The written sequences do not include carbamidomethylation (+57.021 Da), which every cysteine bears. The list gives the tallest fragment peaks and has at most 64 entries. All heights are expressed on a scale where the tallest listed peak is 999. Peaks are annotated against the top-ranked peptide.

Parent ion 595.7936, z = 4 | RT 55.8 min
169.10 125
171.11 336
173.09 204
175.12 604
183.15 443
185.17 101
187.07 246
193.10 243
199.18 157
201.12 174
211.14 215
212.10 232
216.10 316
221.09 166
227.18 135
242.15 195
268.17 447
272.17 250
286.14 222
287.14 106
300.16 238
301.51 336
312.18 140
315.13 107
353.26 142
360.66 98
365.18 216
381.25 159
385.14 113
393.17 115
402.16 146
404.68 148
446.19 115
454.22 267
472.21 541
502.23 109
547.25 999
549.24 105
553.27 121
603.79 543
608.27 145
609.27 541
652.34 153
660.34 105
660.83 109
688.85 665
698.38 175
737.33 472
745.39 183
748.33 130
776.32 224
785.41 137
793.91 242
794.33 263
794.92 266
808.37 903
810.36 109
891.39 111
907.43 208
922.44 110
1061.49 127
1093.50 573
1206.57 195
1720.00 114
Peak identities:
y1: 175.12
y2: 312.18
y3: 472.21
y4: 609.27
y5: 737.33
y6: 808.37
y6++: 404.68
y7: 907.43
y7++: 454.22
y9: 1093.50
y9++: 547.25
y10: 1206.57
y10++: 603.79
y11++: 660.34
y12++: 688.85
y13++: 745.39
y14++: 793.91
b2: 173.09
b4: 393.17
b6: 608.27
b8: 794.33
b9: 891.39
b11: 1061.49
y5-NH3++: 360.66
y14-NH3++: 785.41
b3-H2O: 212.10
b8-H2O: 776.32
a4: 365.18
int LG: 171.11
int PL-CO: 183.15
int AD: 187.07
int GY-CO: 193.10
int LL-CO: 199.18
int PL: 211.14
int SQ: 216.10
int GY: 221.09
int LL: 227.18
int PLG: 268.17
int GEV: 286.14
int SQA: 287.14
int LGE: 300.16
int QAD: 315.13
int PLGL: 381.25
int SQAD: 402.16
Top hit: ATGYSQADPLGLLGEVAQHCHR (very high)
Modified residues: only the fixed ones
Monoisotopic mass: 2379.1390 Da
Mass error: +2.7 ppm
Bond coverage: 16 of 21
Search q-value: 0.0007
Residues whose order the peaks leave open: A1-T2, G3-Y4, S5-Q6, A7-D8, G14-E15

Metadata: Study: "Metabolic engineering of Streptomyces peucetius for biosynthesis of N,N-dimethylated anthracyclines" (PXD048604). The sample derives from Streptomyces peucetius subsp. caesius. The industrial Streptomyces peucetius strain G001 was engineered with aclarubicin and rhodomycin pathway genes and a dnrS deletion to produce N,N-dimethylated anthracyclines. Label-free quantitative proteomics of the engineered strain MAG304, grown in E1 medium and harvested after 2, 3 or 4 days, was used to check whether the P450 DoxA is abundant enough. Proteolysis: trypsin. Spectra from Q Exactive HF, fragmentation method HCD.